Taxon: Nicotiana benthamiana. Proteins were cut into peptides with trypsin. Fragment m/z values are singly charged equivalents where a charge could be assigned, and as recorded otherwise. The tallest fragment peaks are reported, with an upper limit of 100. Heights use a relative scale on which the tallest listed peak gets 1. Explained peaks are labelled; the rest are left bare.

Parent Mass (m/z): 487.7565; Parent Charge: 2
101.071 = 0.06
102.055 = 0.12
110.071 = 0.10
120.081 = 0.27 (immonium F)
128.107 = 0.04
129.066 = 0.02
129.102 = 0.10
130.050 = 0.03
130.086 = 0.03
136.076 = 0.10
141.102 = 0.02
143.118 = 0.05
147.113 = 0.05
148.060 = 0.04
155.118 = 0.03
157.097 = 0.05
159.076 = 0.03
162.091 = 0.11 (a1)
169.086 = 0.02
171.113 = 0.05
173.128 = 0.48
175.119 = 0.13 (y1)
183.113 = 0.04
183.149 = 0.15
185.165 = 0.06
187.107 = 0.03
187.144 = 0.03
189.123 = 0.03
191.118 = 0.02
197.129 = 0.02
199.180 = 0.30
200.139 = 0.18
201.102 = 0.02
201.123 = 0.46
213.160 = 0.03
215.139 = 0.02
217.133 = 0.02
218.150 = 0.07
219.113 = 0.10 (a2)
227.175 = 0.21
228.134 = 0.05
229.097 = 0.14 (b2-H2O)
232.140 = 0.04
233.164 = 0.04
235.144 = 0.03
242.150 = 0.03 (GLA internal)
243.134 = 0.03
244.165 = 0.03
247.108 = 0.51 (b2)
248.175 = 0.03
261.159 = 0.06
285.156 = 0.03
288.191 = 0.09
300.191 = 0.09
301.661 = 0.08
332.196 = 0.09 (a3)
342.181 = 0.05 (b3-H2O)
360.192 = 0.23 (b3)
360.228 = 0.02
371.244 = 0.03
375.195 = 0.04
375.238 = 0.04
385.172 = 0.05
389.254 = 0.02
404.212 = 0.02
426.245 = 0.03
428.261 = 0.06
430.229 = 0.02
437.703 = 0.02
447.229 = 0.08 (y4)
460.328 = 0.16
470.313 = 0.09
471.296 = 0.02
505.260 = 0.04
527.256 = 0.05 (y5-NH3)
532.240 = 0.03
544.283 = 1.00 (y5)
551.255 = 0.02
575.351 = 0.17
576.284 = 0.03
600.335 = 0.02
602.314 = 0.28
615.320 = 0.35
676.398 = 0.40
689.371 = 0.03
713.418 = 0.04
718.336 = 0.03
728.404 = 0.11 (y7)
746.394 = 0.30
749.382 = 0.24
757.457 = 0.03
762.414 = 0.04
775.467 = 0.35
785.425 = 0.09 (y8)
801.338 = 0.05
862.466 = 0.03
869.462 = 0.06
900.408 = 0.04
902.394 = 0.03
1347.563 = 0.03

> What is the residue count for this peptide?
9 residues long.

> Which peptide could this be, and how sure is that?
(+42.01)-FGLAPSANR
Chance of being right: 0.85

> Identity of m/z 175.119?
The peak at m/z 175.119 comes from y1, that is, the last residue (R), charge 1+.

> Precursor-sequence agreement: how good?
Calc. m/z 487.7563, error +0.3 ppm.